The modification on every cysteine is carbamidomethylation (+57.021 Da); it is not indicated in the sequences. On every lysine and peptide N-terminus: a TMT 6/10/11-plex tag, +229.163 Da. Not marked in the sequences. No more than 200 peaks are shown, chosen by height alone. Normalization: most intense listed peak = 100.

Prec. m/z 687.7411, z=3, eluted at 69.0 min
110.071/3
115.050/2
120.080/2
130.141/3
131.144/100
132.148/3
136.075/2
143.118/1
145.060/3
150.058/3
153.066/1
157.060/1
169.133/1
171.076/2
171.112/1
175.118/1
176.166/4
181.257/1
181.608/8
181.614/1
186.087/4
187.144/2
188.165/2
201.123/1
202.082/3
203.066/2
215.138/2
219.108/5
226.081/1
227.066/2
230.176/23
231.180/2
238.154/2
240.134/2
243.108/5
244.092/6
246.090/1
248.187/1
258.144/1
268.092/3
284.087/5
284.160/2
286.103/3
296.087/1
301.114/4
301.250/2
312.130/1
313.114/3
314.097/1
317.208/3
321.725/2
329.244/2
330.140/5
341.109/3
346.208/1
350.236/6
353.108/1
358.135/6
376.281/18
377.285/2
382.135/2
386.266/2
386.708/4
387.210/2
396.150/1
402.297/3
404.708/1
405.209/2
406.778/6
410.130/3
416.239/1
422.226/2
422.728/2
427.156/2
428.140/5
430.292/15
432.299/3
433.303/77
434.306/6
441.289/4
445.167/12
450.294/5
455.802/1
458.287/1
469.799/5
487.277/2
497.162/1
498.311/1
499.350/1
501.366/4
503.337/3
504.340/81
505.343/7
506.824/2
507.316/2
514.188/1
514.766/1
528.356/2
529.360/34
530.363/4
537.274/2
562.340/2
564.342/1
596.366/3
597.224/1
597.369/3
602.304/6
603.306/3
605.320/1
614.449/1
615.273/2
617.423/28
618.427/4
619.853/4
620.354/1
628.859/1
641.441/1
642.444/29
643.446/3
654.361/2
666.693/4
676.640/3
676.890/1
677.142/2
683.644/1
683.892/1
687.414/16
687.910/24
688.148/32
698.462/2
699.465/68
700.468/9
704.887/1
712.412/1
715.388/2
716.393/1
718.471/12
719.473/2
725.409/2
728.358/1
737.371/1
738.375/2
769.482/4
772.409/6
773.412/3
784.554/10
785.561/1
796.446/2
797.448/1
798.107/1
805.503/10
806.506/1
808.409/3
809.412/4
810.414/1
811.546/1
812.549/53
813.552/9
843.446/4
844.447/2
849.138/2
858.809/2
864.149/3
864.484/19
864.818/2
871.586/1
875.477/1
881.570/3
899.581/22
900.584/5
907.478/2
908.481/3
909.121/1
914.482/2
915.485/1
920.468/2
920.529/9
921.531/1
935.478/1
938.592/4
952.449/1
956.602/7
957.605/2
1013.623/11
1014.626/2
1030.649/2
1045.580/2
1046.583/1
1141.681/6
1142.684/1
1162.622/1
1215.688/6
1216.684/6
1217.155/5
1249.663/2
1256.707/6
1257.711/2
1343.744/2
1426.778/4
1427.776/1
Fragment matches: {"376.281": "y1 +K", "433.303": "y2 +G", "504.340": "y3 +A", "617.423": "y4 +L", "718.471": "y5 +T", "805.503": "y6 +S", "920.529": "y7 +D", "1162.622": "y10 +GGQ", "1249.663": "y11 +S", "317.208": "b1 +S", "430.292": "b2 +L", "529.360": "b3 +V", "642.444": "b4 +L", "699.465": "b5 +G", "812.549": "b6 +I", "899.581": "b7 +S", "956.602": "b8 +G", "1013.623": "b9 +G", "1141.681": "b10 +Q", "1256.707": "b11 +D", "1343.744": "b12 +S", "864.484": "y16-NH3++", "881.570": "b7-H2O", "938.592": "b8-H2O", "1426.778": "b13-H2O", "402.297": "a2", "501.366": "a3", "614.449": "a4", "784.554": "a6", "871.586": "a7", "115.050": "internal-GG", "143.118": "internal-LG-CO", "145.060": "internal-SG", "171.112": "internal-LG", "186.087": "internal-GQ", "187.144": "internal-TL-CO", "201.123": "internal-IS", "202.082": "internal-SGG", "203.066": "internal-DS", "215.138": "internal-TL", "243.108": "internal-GGQ", "244.092": "internal-QD", "301.114": "internal-GQD", "330.140": "internal-SGGQ", "358.135": "internal-GGQD", "130.141": "tag reporter", "131.144": "tag reporter", "132.148": "tag reporter isotope", "377.285": "y1 isotope", "434.306": "y2 isotope", "505.343": "y3 isotope", "530.363": "b3 isotope", "618.427": "y4 isotope", "643.446": "b4 isotope", "700.468": "b5 isotope", "719.473": "y5 isotope", "785.561": "a6 isotope", "806.506": "y6 isotope", "813.552": "b6 isotope", "900.584": "b7 isotope", "921.531": "y7 isotope", "957.605": "b8 isotope", "1014.626": "b9 isotope", "1142.684": "b10 isotope", "1257.711": "b11 isotope", "1427.776": "b13-H2O isotope"}
Potential peptides:
#1 SLVLGISGGQDSTLAGK: 0.99
Calculated mass: 2060.1883 Da | Mass error: +6.4 ppm | Cleavages seen: 16 of 16 | Order taken from the database: none

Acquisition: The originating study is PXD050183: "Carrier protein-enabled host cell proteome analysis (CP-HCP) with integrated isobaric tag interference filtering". The analysed material came from Escherichia coli. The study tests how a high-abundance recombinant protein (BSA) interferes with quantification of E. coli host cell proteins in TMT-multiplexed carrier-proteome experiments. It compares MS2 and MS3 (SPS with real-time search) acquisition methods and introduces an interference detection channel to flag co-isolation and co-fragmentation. Conditions of this sample: strain: DH5-alpha; material: cell lysate digest; medium: LB broth. The digestion used trypsin. Fragmentation: HCD; instrument: Orbitrap Fusion.